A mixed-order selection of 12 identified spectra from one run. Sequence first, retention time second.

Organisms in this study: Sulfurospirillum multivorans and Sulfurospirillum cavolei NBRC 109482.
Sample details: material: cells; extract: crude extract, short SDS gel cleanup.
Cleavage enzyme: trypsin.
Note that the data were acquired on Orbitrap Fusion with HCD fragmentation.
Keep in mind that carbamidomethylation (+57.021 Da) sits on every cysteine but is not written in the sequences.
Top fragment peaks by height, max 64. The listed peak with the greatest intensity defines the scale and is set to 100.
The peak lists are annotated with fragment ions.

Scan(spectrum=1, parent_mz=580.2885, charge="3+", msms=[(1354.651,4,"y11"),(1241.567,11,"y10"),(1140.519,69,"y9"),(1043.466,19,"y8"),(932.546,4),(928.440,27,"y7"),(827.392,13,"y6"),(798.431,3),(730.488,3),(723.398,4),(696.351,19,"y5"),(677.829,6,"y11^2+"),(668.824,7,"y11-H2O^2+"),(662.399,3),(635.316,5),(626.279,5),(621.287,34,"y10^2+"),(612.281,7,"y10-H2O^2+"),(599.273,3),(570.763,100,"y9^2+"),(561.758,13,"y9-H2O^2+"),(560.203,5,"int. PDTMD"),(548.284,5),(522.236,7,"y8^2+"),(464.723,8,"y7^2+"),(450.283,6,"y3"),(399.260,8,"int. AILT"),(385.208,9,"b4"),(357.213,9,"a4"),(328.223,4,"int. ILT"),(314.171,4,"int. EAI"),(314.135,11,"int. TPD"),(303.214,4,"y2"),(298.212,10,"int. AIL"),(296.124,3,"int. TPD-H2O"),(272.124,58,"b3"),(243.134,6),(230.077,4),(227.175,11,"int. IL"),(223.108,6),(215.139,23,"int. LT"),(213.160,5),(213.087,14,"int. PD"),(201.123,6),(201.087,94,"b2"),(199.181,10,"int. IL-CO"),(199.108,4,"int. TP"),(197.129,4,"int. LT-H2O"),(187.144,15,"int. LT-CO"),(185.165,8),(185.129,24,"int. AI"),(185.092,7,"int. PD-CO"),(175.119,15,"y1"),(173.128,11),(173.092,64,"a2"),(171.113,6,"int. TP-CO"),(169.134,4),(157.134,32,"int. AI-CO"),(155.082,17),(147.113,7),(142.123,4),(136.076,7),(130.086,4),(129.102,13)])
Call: AEAILTPDTMDMFKR - confident, 99%
Recorded at 58.7 min

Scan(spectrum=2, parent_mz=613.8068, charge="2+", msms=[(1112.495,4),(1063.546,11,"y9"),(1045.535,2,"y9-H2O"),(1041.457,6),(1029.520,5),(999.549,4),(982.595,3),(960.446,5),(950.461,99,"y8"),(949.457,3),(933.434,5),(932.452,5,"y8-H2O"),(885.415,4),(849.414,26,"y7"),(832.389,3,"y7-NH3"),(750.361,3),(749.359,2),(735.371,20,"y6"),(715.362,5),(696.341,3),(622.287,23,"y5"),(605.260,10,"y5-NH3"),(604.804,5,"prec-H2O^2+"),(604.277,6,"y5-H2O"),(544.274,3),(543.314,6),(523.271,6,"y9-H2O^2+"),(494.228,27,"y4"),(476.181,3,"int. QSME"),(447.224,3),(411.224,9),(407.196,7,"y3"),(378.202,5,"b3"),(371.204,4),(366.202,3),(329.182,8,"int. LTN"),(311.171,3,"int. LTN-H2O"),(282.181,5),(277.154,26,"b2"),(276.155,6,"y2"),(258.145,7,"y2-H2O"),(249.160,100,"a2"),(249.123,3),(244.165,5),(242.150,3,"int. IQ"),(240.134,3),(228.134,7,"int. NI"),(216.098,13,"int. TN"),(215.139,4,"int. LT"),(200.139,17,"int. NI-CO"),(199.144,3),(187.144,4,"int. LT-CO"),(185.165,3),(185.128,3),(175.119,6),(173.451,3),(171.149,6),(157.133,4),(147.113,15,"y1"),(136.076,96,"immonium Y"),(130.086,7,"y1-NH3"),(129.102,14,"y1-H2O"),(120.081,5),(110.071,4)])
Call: YLTNIQSMEK - confident, 99%
Recorded at 38.8 min

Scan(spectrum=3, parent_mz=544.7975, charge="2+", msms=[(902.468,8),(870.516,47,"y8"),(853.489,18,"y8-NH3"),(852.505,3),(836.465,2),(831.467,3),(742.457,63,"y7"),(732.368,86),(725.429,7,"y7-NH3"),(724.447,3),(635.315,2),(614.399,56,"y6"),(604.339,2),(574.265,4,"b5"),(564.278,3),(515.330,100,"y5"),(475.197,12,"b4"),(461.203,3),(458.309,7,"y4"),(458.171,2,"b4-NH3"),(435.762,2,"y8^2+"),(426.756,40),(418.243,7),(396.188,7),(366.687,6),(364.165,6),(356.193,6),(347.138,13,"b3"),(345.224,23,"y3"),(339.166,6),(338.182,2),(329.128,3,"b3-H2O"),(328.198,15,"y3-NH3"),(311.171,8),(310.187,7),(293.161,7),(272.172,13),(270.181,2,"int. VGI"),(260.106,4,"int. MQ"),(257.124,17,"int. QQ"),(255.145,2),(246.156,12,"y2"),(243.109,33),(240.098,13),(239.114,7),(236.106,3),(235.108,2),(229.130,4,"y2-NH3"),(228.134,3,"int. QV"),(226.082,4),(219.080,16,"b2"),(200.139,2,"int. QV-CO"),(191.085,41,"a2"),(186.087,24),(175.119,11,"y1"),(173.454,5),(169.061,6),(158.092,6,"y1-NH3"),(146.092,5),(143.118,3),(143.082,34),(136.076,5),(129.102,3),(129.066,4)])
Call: SMQQVGIVAR - confident, 99%
Probably co-isolated: GQGIPAYEPR [z=2] - b2 186.087, b3 243.109, y2 272.172, b4 356.193, y4 564.278, y5 635.315, y6 732.368, y8 902.468
Recorded at 31.4 min

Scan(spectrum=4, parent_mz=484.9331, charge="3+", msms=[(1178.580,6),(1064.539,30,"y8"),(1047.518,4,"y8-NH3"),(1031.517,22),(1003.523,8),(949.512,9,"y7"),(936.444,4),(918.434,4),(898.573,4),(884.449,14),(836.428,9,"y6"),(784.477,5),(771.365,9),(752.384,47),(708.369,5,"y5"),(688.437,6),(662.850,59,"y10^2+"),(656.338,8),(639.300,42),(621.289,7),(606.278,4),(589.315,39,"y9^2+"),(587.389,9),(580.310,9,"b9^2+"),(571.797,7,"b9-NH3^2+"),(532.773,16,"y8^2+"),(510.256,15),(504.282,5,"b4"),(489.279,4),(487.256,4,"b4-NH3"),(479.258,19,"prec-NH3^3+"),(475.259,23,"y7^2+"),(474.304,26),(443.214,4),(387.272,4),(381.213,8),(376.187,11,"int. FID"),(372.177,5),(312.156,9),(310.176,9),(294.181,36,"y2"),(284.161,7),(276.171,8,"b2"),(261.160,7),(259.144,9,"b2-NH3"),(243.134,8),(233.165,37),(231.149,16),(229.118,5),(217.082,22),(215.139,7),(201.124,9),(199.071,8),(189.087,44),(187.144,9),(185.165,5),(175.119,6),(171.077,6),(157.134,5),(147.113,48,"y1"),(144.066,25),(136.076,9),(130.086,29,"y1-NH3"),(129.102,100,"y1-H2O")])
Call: KFIDIQREEFK - confident, 99%
Recorded at 40.6 min

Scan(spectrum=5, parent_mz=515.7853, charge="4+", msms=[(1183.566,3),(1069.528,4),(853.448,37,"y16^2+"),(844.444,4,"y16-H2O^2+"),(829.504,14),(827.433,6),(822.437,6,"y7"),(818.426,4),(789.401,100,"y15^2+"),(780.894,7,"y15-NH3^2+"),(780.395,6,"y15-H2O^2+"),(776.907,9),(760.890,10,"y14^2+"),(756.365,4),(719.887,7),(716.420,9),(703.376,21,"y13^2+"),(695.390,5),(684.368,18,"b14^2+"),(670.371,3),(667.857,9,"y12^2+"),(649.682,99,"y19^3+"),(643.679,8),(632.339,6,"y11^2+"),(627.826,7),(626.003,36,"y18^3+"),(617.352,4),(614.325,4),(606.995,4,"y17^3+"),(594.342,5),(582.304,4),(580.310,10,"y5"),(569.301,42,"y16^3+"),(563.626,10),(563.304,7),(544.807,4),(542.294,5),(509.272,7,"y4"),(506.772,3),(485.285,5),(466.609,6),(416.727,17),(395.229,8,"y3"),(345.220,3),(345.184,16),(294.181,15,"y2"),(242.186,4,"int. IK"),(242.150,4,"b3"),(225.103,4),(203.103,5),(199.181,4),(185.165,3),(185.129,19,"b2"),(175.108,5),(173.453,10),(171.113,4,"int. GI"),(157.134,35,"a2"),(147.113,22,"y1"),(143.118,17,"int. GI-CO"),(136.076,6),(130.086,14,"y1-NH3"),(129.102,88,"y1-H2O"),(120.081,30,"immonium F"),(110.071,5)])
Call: IAGIKGDAAGRLDELANTFK - confident, 99%
Recorded at 63.5 min

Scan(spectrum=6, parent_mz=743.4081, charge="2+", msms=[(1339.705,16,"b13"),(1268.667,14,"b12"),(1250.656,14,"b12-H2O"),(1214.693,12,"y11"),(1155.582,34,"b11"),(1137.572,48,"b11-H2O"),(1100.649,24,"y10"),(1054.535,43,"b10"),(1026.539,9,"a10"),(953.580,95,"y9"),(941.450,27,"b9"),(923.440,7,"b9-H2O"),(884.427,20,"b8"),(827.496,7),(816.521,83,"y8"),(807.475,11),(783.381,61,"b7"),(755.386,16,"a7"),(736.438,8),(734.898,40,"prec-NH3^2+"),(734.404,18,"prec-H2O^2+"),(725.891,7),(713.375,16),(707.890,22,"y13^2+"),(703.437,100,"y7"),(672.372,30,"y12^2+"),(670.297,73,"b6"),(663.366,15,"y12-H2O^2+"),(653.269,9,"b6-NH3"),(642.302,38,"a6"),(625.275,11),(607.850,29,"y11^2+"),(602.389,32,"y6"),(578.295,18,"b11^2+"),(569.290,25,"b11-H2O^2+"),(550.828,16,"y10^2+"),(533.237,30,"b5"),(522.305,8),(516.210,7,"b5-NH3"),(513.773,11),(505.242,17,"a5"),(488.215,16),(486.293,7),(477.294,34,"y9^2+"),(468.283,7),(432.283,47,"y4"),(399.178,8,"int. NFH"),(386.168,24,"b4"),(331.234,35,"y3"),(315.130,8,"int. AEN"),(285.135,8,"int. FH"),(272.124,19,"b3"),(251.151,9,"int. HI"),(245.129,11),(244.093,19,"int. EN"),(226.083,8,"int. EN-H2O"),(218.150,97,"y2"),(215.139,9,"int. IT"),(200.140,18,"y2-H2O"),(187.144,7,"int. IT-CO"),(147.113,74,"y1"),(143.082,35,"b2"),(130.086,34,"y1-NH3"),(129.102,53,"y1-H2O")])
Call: AAENFHITGITLAK - confident, 99%
Recorded at 47.3 min

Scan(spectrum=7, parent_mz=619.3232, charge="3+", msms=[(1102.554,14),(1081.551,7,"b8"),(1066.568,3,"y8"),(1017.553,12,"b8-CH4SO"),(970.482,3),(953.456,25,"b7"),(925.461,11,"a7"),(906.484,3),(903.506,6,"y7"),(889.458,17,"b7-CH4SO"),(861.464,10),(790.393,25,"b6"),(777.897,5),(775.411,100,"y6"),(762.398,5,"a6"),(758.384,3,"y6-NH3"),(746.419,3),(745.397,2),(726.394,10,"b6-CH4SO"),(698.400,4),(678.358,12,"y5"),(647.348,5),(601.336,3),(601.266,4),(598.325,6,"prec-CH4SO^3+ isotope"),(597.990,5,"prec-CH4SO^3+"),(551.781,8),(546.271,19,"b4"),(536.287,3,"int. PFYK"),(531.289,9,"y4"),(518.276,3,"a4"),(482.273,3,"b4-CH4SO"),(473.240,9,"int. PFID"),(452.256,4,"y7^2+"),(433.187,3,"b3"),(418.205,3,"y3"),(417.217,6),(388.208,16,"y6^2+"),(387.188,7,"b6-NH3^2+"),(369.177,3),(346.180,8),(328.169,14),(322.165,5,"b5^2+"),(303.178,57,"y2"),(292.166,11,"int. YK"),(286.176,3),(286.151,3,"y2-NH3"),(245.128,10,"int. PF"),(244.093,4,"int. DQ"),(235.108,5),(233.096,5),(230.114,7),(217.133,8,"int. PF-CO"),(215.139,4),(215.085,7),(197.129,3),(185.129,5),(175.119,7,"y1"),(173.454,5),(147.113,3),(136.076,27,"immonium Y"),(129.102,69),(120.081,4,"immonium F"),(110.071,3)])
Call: M(+15.99)REIPFYKPFIDQR - confident, 99%
Recorded at 54.8 min

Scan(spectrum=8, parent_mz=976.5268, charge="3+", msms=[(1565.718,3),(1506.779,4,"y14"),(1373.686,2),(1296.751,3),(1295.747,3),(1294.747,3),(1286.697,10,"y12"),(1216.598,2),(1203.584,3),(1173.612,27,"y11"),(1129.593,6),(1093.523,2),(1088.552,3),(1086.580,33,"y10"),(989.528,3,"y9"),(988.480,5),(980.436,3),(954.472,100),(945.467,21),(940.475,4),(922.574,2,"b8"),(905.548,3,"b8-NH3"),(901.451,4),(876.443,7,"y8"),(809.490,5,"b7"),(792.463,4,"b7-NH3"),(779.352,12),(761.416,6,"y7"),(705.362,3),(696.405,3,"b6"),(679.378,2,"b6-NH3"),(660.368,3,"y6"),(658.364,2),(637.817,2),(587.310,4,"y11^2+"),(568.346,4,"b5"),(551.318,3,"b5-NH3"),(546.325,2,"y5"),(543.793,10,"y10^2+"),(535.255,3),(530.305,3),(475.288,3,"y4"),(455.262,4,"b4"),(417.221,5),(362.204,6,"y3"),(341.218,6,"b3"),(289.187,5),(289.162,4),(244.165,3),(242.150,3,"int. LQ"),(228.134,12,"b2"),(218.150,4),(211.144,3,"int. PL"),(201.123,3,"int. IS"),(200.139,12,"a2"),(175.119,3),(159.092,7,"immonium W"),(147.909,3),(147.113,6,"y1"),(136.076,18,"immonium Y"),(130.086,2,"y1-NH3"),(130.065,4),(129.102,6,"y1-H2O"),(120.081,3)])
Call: NILNLQLLQANWGYISPLDTNALSQK - confident, 99%
Recorded at 95.0 min

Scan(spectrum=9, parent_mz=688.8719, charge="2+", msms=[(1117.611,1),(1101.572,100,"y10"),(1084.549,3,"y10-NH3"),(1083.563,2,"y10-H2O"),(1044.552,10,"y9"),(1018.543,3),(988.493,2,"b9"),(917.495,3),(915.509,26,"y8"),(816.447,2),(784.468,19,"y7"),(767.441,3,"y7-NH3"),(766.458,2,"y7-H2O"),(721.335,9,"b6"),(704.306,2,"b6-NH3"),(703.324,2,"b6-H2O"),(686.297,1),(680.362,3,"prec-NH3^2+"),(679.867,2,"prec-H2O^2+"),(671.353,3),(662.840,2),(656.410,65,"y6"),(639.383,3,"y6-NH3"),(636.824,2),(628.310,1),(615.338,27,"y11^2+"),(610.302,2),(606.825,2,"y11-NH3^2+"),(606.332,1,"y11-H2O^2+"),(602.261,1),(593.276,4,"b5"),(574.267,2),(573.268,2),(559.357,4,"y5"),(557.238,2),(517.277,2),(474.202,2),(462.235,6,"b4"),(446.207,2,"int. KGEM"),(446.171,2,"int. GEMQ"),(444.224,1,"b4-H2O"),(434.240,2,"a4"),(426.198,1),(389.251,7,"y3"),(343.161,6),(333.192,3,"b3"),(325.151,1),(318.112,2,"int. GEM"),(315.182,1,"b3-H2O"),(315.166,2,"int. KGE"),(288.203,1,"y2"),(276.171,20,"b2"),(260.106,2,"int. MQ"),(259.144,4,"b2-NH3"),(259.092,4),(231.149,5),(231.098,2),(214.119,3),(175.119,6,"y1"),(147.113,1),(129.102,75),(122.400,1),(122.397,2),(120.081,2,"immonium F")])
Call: FKGEMQPGITLR - confident, 99%
Recorded at 39.8 min

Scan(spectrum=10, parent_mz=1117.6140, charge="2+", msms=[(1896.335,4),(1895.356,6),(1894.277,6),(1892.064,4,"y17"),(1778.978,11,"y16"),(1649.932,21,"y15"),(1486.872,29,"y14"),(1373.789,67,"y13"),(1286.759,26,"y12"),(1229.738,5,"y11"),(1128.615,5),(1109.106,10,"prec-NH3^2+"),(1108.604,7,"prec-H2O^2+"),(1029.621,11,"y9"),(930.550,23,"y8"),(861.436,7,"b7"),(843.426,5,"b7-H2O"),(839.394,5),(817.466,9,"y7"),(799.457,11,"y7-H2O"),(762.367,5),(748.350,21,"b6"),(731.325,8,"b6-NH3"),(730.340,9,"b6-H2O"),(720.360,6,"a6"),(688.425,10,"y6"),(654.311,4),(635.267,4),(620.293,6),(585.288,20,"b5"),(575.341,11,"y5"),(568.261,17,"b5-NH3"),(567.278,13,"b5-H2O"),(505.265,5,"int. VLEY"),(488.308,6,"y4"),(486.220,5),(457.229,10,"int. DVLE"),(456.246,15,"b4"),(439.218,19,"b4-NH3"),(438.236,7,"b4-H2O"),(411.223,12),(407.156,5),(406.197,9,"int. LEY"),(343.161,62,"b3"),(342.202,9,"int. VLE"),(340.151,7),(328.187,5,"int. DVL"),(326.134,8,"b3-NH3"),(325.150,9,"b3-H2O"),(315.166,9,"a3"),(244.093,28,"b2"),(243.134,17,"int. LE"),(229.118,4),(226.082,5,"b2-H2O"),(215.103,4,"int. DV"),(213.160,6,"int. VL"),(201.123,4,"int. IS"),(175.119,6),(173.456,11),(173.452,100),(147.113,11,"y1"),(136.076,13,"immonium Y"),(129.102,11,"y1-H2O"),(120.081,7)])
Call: QDVLEYISGLSVLELSELVK - confident, 99%
Recorded at 111.8 min

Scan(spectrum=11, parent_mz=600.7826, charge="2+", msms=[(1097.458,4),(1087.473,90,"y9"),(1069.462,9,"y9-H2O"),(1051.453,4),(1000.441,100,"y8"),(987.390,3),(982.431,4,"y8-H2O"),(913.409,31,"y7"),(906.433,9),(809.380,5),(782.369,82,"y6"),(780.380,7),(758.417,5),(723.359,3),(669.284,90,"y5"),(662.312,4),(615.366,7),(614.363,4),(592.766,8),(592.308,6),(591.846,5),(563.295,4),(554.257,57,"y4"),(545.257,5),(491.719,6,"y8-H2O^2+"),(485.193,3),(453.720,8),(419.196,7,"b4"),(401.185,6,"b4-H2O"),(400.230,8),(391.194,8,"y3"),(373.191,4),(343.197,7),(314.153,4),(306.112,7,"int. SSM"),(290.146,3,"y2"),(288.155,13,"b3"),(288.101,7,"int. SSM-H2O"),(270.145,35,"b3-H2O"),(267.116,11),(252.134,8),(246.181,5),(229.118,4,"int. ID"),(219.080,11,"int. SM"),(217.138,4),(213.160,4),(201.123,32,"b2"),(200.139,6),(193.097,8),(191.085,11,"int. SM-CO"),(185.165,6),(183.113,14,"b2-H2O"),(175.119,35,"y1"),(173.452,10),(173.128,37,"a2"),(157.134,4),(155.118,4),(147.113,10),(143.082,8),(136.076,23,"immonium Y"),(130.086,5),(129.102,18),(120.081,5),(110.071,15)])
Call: ISSMIDYTDR - confident, 99%
Recorded at 40.7 min

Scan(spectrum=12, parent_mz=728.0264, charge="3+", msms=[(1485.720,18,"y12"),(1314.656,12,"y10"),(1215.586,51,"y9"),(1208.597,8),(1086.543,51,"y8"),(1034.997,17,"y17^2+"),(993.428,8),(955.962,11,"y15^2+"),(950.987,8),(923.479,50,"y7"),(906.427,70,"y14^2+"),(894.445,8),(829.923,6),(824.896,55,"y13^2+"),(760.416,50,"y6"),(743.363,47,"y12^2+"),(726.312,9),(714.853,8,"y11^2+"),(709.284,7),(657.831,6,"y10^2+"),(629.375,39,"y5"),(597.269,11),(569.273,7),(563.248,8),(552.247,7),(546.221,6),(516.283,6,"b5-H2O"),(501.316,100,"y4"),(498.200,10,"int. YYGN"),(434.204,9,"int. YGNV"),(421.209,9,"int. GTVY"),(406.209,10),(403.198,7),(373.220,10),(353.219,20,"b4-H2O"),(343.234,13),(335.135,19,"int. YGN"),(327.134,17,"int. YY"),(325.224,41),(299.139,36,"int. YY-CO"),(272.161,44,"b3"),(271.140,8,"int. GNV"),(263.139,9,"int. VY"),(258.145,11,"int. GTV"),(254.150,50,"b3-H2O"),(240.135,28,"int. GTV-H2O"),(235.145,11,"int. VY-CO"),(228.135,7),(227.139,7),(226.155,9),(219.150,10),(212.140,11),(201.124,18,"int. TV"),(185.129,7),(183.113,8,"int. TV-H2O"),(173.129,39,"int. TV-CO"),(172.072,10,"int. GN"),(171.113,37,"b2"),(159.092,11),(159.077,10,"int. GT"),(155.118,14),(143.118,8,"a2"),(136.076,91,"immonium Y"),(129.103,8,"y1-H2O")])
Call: IGTVYYGNVEYYMQPTRK - confident, 99%
Recorded at 53.2 min